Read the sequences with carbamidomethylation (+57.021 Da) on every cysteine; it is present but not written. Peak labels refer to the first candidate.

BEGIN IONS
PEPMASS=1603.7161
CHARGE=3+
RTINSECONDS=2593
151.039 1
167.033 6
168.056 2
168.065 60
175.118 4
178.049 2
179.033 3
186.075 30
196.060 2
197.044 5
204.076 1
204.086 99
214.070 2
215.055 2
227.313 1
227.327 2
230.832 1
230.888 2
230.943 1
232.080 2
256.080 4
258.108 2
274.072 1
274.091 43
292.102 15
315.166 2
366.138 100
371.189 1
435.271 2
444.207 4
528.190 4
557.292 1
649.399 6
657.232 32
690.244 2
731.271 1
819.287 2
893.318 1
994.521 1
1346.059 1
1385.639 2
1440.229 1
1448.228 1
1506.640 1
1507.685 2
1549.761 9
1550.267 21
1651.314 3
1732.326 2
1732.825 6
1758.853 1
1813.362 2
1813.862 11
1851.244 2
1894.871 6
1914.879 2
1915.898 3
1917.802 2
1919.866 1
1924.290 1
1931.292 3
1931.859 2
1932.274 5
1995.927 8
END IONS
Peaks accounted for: 175.12 is y1 +R, 435.27 is y3 +FL, 649.40 is y5 +TI, 994.52 is y8 +TED, 315.17 is b3 +SVQ, 444.21 is b4 +E, 557.29 is b5 +I, 168.07 is ox HexNAc-2H2O, 186.08 is ox HexNAc-H2O, 204.09 is ox HexNAc, 274.09 is ox NeuAc-H2O, 292.10 is ox NeuAc, 366.14 is ox HexHexNAc, 528.19 is ox Hex2HexNAc, 657.23 is ox HexHexNAcNeuAc, 1448.23 is Y0^2+, 1549.76 is Y1^2+, 1651.31 is Y2^2+, 1732.33 is Y3^2+, 1813.36 is Y4^2+, 258.11 is internal QE, 371.19 is internal QEI, 1550.27 is Y1^2+ isotope, 1732.83 is Y3^2+ isotope
Putative IDs:
* SVQEIQATFFYFTPN[Glycan:HexNAc4Hex5NeuAc1]KTEDTIFLR 90%
Matched intensity: 82%; Observed mass: 4808.126 Da

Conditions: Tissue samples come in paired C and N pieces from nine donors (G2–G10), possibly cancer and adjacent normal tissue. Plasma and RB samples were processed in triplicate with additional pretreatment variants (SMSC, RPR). The sample: material: plasma. The protease used was trypsin. The method of fragmentation was HCD.